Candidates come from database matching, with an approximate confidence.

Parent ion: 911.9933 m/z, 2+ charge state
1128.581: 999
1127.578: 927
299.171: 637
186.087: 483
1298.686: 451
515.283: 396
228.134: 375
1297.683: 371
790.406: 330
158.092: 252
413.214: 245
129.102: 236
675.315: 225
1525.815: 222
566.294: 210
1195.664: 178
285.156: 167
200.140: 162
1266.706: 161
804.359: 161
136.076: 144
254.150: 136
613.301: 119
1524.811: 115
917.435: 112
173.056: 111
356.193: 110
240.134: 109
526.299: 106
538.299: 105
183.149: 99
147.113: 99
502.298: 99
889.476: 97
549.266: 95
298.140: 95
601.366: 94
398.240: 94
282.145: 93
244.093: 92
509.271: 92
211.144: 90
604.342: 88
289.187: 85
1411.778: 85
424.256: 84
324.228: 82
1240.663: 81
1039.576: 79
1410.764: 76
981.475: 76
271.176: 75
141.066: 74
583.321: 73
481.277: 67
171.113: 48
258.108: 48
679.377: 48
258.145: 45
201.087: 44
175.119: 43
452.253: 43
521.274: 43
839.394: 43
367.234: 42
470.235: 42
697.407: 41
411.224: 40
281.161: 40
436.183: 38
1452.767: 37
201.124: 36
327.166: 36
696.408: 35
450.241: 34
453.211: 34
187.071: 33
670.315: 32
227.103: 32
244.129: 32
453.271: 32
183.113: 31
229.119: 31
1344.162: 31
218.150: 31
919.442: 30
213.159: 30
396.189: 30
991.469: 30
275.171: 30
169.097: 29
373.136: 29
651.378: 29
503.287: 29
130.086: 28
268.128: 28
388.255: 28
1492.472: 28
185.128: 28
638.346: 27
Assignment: NAINIGLPIIEC[+57.0215]PEAAK
Match probability: 99%
Alternative assignments: nothing close
Molecular formula: C80H135N21O25S; Precursor error: +3.4 ppm; Share of listed intensity explained: 69%; Bond coverage: 13 of 16; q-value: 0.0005; Protein's organism: Acetivibrio thermocellus; Residues the ladder does not order: N1-A2, P8-I9, P13-E14
Peak labels:
147.113	y1
218.150	y2
289.187	y3
515.283	y5
675.315	y6
804.359	y7
917.435	y8
1127.578	y10
1240.663	y11
1297.683	y12
1410.764	y13
1524.811	y14
186.087	b2
299.171	b3
413.214	b4
526.299	b5
583.321	b6
696.408	b7
129.102	y1-H2O
130.086	y1-NH3
200.140	y2-H2O
201.124	y2-NH3
281.161	b3-H2O
282.145	b3-NH3
396.189	b4-NH3
509.271	b5-NH3
566.294	b6-NH3
679.377	b7-NH3
158.092	a2
271.176	a3
171.113	internal-IG
183.149	internal-LP-CO
185.128	internal-AI
201.087	internal-EA
211.144	internal-LP
227.103	internal-PE
228.134	internal-IN
285.156	internal-NIG
298.140	internal-PEA
324.228	internal-LPI
398.240	internal-INIG
453.271	internal-PIIE
613.301	internal-PIIEC[+57.0215]
1128.581	y10 iso1
1298.686	y12 iso1
1411.778	y13 iso1

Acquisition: Sample conditions: organism: SEM1b microbial consortium (Ruminiclostridium thermocellum, Coprothermobacter proteolyticus, Methanothermobacter thermautotrophicus and others); material: cells from culture; medium: spruce cellulose medium; time: 13 h. Digestion was done with trypsin. How were the spectra acquired? On Q Exactive, using HCD.